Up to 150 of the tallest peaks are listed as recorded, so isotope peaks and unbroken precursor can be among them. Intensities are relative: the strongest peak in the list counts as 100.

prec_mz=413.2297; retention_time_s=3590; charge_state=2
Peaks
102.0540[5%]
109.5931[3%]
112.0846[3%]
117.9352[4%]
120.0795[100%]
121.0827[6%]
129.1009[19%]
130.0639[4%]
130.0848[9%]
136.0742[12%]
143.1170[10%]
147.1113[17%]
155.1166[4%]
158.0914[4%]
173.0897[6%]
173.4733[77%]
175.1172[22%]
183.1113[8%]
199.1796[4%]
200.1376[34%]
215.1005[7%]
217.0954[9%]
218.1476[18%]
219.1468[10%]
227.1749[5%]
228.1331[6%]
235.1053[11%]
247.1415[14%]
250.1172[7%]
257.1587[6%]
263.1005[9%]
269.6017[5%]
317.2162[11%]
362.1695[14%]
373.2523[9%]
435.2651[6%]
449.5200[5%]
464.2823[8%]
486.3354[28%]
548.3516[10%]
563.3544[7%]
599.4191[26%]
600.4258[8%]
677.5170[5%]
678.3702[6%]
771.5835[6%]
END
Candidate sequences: {"FDVFVAK": "99%"}
Modifications: none
Molecular formula: C41H60N8O10
Theoretical neutral mass: 824.4432 Da
Residues whose order the peaks leave open: none
Matched peaks: 120.0795 F immonium, 121.0827 F immonium 13C, 129.1009 y1-H2O+, 130.0848 y1-NH3+, 147.1113 y1+, 200.1376 y2-H2O+, 218.1476 y2+, 235.1053 a2+, 263.1005 b2+, 317.2162 y3+, 362.1695 b3+, 464.2823 y4+, 563.3544 y5+, 678.3702 y6+

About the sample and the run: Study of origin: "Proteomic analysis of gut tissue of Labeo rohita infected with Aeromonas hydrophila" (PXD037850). Source species: Labeo rohita. Sample details: material: intestine tissue; treatment: vehicle (PBS injection); time: 48 hours post infection. The digest was prepared with trypsin. For these measurements the instrument was Orbitrap Fusion and fragmentation was done by HCD.